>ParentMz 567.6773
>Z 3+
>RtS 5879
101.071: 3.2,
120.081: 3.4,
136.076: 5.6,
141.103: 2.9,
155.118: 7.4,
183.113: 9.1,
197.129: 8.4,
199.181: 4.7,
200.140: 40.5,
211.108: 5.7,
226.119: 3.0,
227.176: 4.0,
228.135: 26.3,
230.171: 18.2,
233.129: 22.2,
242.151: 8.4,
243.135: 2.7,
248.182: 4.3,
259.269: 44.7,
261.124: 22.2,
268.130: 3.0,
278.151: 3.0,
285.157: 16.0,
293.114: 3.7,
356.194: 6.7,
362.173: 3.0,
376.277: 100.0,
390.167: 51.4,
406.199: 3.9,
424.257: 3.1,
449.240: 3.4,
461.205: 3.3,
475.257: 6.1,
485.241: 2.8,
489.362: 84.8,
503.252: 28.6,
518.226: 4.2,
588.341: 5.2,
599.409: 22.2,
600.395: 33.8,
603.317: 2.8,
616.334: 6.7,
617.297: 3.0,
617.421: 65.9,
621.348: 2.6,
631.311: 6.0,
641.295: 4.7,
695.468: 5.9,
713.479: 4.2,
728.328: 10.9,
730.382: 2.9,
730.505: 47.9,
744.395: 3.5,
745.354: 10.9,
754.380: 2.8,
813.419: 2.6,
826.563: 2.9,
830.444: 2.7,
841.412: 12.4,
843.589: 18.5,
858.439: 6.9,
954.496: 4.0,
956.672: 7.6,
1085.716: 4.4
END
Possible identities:
* NLGAPYELLLQIK[TMT6plex] | 99%
PTMs: a TMT 6/10/11-plex tag on K13 | Calculated mass: 1700.0075 Da | Precursor mass error: +1.5 ppm | Backbone bonds with an ion: 10 of 12 | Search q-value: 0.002 | Protein: Pyridoxal 5'-phosphate synthase subunit PdxS (pdxS, P37527) | Neutral mass: 1700.010 Da
Identified fragments: 101.07 imm Q | 136.08 imm Y | 199.18 internal LL-CO | 200.14 a2 | 211.11 b2-NH3 | 226.12 internal GAP | 227.18 internal LL | 228.14 b2 | 230.17 whole tag | 233.13 internal PY-CO | 242.15 internal LQ | 243.14 internal EL | 261.12 internal PY | 268.13 b3-NH3 | 285.16 b3 | 293.11 internal YE | 356.19 b4 | 376.28 y1 | 390.17 internal PYE | 406.20 internal YEL | 461.21 internal APYE | 489.36 y2 | 503.25 internal PYEL | 599.41 y3-H2O | 600.40 y3-NH3 | 616.33 internal PYELL | 617.42 y3 | 713.48 y4-NH3 | 728.33 b7-NH3 | 730.51 y4 | 745.35 b7 | 826.56 y5-NH3 | 830.44 a8 | 841.41 b8-NH3 | 843.59 y5 | 858.44 b8 | 954.50 b9-NH3 | 956.67 y6 | 1085.72 y7

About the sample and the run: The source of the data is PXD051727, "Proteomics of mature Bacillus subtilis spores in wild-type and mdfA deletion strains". Sampled organism(s): Bacillus subtilis PY79. Sample conditions: strain: PY79; material: mature spores; extract: high pH reversed-phase peptide fraction; fraction: 5. enzyme=trypsin. Acquisition was done on Orbitrap Fusion.